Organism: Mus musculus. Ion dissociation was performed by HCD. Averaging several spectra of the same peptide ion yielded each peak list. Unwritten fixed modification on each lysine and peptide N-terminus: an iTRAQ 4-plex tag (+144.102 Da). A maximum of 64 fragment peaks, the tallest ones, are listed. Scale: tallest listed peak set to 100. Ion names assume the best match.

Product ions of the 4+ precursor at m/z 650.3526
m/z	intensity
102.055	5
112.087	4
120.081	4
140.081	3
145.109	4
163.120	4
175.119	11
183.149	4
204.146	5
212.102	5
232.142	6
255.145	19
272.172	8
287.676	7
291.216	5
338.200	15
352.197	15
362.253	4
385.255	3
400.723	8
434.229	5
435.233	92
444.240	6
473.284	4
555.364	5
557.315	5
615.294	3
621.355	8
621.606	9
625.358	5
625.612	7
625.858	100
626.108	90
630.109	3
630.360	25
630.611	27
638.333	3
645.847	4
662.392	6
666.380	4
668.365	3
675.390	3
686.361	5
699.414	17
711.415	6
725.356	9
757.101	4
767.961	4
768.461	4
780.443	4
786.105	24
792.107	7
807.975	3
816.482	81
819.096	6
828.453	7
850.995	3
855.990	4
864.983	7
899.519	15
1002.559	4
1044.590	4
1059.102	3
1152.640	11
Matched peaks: imm E = 102.055, imm R-NH3 = 112.087, intact tag = 145.109, y1 = 175.119, a1 = 204.146, PN internal = 212.102, b1 = 232.142, y2-NH3 = 255.145, y2 = 272.172, b4²⁺ = 287.676, b5²⁺ = 352.197, y3 = 385.255, b6²⁺ = 400.723, b7-H3PO4²⁺ = 435.233, y5 = 555.364, b4-NH3 = 557.315, prec-H3PO4⁴⁺ = 625.858, prec-H3PO4⁴⁺ M+1 = 626.108, b5-NH3 = 686.361, y7 = 699.414, y13²⁺ = 711.415, y14²⁺ = 767.961, y14²⁺ M+1 = 768.461, b13-H3PO4²⁺ = 780.443, y15-NH3²⁺ = 807.975, y15²⁺ = 816.482, y8 = 828.453, y16-H3PO4²⁺ = 850.995, y17-H3PO4²⁺ = 899.519, y11 = 1152.640
Possible peptides:
  SVSREPS[+79.9663]PILRPNLEGSGLLPR, probability 0.99
Formula: C107[13C]3H189N33[15N]O36P; Calculated monoisotopic mass: 2597.3812 Da; Explained intensity: 70%; Bonds covered: 14 of 21; Residues the ladder does not order: V2-R4, L10-R11, P12-L14, G16-S17, G18-L19